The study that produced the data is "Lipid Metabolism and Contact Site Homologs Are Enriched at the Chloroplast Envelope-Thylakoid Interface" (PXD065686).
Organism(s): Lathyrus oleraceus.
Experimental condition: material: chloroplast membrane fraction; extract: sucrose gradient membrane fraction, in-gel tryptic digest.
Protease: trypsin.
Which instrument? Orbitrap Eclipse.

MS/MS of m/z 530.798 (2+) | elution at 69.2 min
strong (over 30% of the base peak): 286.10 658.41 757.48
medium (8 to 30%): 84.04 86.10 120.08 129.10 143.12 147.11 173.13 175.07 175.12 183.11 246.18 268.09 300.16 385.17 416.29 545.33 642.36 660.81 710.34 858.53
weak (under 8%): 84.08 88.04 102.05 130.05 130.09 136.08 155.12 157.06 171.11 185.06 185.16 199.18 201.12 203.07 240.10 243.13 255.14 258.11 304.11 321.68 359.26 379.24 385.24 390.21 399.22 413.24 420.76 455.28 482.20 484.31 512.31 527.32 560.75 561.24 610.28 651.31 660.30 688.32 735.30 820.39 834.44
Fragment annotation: y1 = 147.11, y2 = 246.18, y3 = 359.26, y4 = 416.29, y5 = 545.33, y6 = 658.41, y7 = 757.48, y7^2+ = 379.24, y8 = 858.53, b2 = 203.07, b3 = 304.11, y1-H2O = 129.10, y1-NH3 = 130.09, y5-H2O = 527.32, y8-H2O^2+ = 420.76, b2-H2O = 185.06, b3-H2O = 286.10, b4-H2O = 385.17, a1 = 88.04, a2 = 175.07, internal-GL-CO = 143.12, internal-GL = 171.11, internal-TV-CO = 173.13, internal-TV-H2O = 183.11, internal-TV = 201.12, internal-LE = 243.13, internal-LEG = 300.16, internal-VLEG = 399.22, internal-LEGL = 413.24, imm. E-H2O = 84.04, imm. K-NH3 = 84.08, imm. L/I = 86.10, imm. E = 102.05
Candidates, best first:
* DSTVLEGLVK (99%)
PTMs: none
Chemical formula: C46H81N11O17
Share of listed intensity explained: 71%
Bond coverage: 8 of 9